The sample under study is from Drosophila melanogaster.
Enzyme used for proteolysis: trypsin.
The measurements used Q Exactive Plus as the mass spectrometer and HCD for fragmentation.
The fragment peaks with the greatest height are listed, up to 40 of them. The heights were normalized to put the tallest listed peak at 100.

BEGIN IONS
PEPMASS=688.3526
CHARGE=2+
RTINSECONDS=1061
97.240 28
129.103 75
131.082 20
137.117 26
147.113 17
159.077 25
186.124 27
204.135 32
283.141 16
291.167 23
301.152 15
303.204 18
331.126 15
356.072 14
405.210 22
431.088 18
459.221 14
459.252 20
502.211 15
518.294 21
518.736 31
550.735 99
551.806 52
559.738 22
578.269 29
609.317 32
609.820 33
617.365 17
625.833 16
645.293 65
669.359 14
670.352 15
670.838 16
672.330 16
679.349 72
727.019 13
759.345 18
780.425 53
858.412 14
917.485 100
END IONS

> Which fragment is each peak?
y1 147.113
y3 291.167
y4 405.210
y5 518.294
y6 617.365
y7 780.425
y8 917.485
y8++ 459.252
y10++ 551.806
y11++ 609.317
b2 159.077
b4 331.126
b5 459.221
b7 759.345
b8 858.412
y1-H2O 129.103
b6-H2O 578.269
a2 131.082
precursor-H2O++ 679.349
internal GK 186.124
internal DGK 301.152
y11++ isotope 609.820

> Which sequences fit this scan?
SADGKHYVLNGSK
Confidence: 99%

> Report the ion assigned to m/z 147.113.
At m/z 147.113 the ion is y1, which denotes the last residue (K), charge 1+.